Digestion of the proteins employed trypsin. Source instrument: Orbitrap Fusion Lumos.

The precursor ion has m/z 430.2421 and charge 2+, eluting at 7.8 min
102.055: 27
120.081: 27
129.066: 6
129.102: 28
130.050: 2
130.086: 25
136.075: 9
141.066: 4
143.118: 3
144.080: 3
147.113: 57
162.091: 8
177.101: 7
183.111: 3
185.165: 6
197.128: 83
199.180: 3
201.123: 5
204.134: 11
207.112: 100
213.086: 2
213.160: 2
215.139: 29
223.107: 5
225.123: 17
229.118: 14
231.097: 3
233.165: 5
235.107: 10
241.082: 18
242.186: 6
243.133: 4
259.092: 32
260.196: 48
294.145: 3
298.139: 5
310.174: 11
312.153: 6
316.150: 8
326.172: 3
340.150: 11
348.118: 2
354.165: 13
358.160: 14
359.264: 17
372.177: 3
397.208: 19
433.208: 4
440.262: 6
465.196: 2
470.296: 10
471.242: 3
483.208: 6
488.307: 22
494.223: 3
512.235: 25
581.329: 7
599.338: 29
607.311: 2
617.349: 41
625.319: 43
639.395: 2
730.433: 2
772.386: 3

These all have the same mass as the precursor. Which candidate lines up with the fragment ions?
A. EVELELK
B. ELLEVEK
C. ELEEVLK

Choice C (ELEEVLK). Matched b and y ions stand at 6 for A, 4 for B and 8 for C.

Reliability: strong, 85%
Other possibilities: ELEEVIK (very weak, 15%)
Peak labels (best match): 147.11 is y1, 260.20 is y2, 359.26 is y3, 488.31 is y4, 617.35 is y5, 730.43 is y6, 243.13 is b2, 372.18 is b3, 129.10 is y1-H2O, 130.09 is y1-NH3, 242.19 is y2-H2O, 470.30 is y4-H2O, 599.34 is y5-H2O, 225.12 is b2-H2O, 354.17 is b3-H2O, 483.21 is b4-H2O, 102.06 is a1, 215.14 is a2, 340.15 is internal EEV-H2O, 358.16 is internal EEV, 471.24 is internal LEEV